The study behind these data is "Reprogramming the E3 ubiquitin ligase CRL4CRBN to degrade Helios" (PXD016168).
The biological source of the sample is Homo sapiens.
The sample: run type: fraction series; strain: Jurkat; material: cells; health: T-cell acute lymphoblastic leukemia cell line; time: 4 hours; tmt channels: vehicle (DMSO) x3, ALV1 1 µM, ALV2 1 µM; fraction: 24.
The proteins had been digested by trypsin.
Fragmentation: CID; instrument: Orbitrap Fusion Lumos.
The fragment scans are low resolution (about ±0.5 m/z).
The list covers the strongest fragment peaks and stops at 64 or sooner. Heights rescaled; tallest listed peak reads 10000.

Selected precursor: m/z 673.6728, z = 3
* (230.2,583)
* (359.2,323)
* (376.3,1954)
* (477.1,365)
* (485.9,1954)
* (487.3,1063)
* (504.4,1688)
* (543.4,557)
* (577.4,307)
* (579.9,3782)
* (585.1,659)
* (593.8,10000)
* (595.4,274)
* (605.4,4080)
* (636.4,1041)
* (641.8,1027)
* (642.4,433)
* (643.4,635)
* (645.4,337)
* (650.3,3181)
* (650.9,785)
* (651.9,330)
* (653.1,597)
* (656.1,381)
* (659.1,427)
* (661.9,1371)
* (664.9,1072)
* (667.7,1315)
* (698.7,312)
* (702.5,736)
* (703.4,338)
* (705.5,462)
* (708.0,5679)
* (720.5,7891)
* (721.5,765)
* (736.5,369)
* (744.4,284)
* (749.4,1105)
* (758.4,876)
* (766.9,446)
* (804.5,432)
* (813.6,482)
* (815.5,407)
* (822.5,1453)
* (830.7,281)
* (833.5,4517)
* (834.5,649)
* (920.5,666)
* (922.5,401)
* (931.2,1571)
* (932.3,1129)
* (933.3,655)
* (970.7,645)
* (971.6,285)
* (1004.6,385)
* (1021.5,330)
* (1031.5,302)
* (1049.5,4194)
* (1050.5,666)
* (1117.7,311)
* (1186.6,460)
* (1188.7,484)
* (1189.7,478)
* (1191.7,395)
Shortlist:
#1 (tmt)-EQWC(cam)SEHLDTQK(tmt): 99%
Modified residues: a TMT 6/10/11-plex tag on the N-terminus, carbamidomethylation on C4 and a TMT 6/10/11-plex tag on K12
Formula: C81[13C]8H137N21[15N]2O28S
Theoretical neutral mass: 2017.9933 Da
Share of listed intensity explained: 68%
From protein: Kinesin-like protein KIF20A (KIF20A, O95235)
Protein positions: 604-615
Measured neutral mass: 2017.997 Da
Annotation: y1 376.3, y6++ 485.9, b2 487.3, y2 504.4, y8++ or b7++ 593.8, y3 605.4, a3 645.4, b8++ 650.3, y9-H2O++ 664.9, precursor-H2O+++ 667.7, y4-H2O 702.5, b9++ 708.0, y4 720.5, y4 isotope 721.5, b10-H2O++ 749.4, y10++ 766.9, y5 833.5, y5 isotope 834.5, b5 920.5, y6 970.7, y6 isotope 971.6, b6-H2O 1031.5, b6 1049.5, b6 isotope 1050.5, b7 1186.6